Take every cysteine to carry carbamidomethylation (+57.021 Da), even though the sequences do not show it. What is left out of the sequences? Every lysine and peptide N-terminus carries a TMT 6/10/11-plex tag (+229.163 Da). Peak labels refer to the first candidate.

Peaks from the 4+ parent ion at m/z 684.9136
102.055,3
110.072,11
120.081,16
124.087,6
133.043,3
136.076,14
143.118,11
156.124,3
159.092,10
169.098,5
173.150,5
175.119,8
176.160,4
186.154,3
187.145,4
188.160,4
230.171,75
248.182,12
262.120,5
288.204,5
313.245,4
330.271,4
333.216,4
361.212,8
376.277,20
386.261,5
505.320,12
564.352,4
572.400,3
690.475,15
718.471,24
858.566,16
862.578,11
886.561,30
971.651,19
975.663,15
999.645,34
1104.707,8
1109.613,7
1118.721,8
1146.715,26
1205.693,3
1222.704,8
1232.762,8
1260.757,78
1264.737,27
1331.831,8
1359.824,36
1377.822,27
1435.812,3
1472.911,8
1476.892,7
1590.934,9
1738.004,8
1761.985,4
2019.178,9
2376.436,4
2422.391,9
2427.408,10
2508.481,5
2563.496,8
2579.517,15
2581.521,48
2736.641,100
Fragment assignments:
* 376.277 = y1 +K
* 505.320 = y2 +E
* 862.578 = y3 +K
* 975.663 = y4 +I
* 1104.707 = y5 +E
* 1264.737 = y6 +C
* 1377.822 = y7 +L
* 1476.892 = y8 +V
* 1590.934 = y9 +N
* 1738.004 = y10 +F
* 2019.178 = y13 +PAL
* 2376.436 = y14 +K
* 361.212 = b1 +M
* 718.471 = b2 +K
* 886.561 = b4 +PA
* 999.645 = b5 +L
* 1146.715 = b6 +F
* 1260.757 = b7 +N
* 1359.824 = b8 +V
* 1472.911 = b9 +L
* 1761.985 = b11 +CE
* 333.216 = a1
* 690.475 = a2
* 858.566 = a4
* 971.651 = a5
* 1118.721 = a6
* 1232.762 = a7
* 1331.831 = a8
* 2736.641 = precursor
* 169.098 = int(PA)
* 262.120 = int(FN)
* 102.055 = imm. E
* 120.081 = imm. F
* 133.043 = imm. C(cam)
* 230.171 = tag ion
Proposed sequence: MKPALFNVLCEIKEK, 99%
Modified residues: only the fixed ones; Chemical formula: C114[13C]16H218N24[15N]4O30S2; Calculated mass: 2735.6253 Da; Share of listed intensity explained: 74%; Bond coverage: 13 of 14; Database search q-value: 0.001; From protein: Pre-B-cell leukemia transcription factor 1 (PBX1, P40424); Protein positions: 73-87; Order not fixed by the main ion series: P3-A4

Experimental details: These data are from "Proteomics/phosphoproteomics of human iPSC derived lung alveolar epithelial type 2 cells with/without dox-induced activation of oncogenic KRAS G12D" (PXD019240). Taxonomy: Homo sapiens. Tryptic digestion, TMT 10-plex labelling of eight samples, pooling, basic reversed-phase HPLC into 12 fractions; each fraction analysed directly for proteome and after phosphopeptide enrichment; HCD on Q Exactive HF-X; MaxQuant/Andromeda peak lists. Experimental condition: strain: iPSC line with NKX2-1 GFP and SFTPC tdTomato reporters; material: iPSC-derived alveolar epithelial type 2 cells; genotype: doxycycline-inducible KRAS G12D in AAVS1; extract: whole proteome; tmt mix: doxycycline vs vehicle. Proteolysis: trypsin. These spectra were measured on Q Exactive HF-X. Note that fragments of known charge are reported as if singly charged.